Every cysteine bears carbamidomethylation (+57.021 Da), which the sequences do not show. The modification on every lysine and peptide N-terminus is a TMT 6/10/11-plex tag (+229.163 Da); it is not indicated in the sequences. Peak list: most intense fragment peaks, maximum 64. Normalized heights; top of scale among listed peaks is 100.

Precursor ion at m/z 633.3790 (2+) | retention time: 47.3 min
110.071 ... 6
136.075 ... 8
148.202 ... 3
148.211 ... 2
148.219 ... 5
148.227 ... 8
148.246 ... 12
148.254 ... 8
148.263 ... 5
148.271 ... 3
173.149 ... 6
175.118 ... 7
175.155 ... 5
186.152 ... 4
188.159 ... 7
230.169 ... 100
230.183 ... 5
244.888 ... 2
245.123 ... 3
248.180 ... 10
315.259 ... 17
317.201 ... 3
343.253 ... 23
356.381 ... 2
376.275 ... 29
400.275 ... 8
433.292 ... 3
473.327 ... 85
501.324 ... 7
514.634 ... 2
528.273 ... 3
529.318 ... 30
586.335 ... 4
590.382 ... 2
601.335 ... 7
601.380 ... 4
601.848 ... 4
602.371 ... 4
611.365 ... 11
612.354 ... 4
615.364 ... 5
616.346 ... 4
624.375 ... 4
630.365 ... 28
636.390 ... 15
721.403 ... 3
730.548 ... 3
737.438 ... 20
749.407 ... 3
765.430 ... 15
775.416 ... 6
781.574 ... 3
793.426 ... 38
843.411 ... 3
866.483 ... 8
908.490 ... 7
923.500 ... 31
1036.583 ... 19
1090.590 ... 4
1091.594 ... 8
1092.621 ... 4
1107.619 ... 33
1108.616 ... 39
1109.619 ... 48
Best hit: LGETYPK
Chance of being right: 99%
Precursor mass error: +0.1 ppm
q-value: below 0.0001
Observed mass: 1264.743 Da
Residues whose order the peaks leave open: none
Ions assigned:
110.071 ... 6 = ?
136.075 ... 8 = Imm-Y
148.202 ... 3 = ?
148.211 ... 2 = ?
148.219 ... 5 = ?
148.227 ... 8 = ?
148.246 ... 12 = ?
148.254 ... 8 = ?
148.263 ... 5 = ?
148.271 ... 3 = ?
173.149 ... 6 = ?
175.118 ... 7 = ?
175.155 ... 5 = ?
186.152 ... 4 = ?
188.159 ... 7 = ?
230.169 ... 100 = intact tag
230.183 ... 5 = ?
244.888 ... 2 = ?
245.123 ... 3 = ?
248.180 ... 10 = ?
315.259 ... 17 = a1
317.201 ... 3 = ?
343.253 ... 23 = b1
356.381 ... 2 = ?
376.275 ... 29 = y1
400.275 ... 8 = b2
433.292 ... 3 = ?
473.327 ... 85 = y2
501.324 ... 7 = a3
514.634 ... 2 = ?
528.273 ... 3 = ?
529.318 ... 30 = b3
586.335 ... 4 = ?
590.382 ... 2 = ?
601.335 ... 7 = ?
601.380 ... 4 = ?
601.848 ... 4 = ?
602.371 ... 4 = a4
611.365 ... 11 = ?
612.354 ... 4 = b4-H2O
615.364 ... 5 = ?
616.346 ... 4 = ?
624.375 ... 4 = precursor-H2O 2+
630.365 ... 28 = b4
636.390 ... 15 = y3
721.403 ... 3 = ?
730.548 ... 3 = ?
737.438 ... 20 = y4
749.407 ... 3 = ?
765.430 ... 15 = a5
775.416 ... 6 = b5-H2O
781.574 ... 3 = ?
793.426 ... 38 = b5
843.411 ... 3 = ?
866.483 ... 8 = y5
908.490 ... 7 = ?
923.500 ... 31 = y6
1036.583 ... 19 = ?
1090.590 ... 4 = ?
1091.594 ... 8 = ?
1092.621 ... 4 = ?
1107.619 ... 33 = ?
1108.616 ... 39 = ?
1109.619 ... 48 = ?

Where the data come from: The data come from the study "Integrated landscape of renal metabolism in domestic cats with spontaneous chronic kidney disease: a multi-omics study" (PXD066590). The sample comes from Felis catus. Sample conditions: material: kidney cortex. The peptides result from digestion with trypsin. What were the spectra measured on? Orbitrap Fusion Lumos.